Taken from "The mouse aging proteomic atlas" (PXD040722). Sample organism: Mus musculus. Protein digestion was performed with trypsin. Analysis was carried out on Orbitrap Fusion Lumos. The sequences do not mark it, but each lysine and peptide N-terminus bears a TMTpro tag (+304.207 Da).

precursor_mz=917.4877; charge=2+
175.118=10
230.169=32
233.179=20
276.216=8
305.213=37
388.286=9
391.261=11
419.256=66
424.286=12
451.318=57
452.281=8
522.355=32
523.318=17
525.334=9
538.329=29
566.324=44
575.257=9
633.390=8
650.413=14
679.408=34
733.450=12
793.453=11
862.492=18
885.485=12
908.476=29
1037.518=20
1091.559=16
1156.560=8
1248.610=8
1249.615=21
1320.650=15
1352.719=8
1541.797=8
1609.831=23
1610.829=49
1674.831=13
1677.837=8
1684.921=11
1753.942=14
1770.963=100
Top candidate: NFINDEM(+15.99)QAK - firm
Calculated monoisotopic mass: 1832.9588 Da
Error: +1.1 ppm
Cleavages seen: 9 of 9
Protein: Protein-L-isoaspartate O-methyltransferase domain-containing protein 1 (Pcmtd1, P59913)
Peak assignments:
- 451.318: y_1 +K
- 522.355: y_2 +A
- 650.413: y_3 +Q
- 419.256: b_1 +N
- 566.324: b_2 +F
- 679.408: b_3 +I
- 793.453: b_4 +N
- 908.476: b_5 +D
- 1037.518: b_6 +E
- 633.390: y_3-NH3
- 733.450: y_4-CH4SO
- 862.492: y_5-CH4SO
- 1091.559: y_7-CH4SO
- 1248.610: b_8-CH4SO
- 391.261: a_1
- 538.329: a_2
- 885.485: parent-CH4SO²⁺
- 305.213: cleaved tag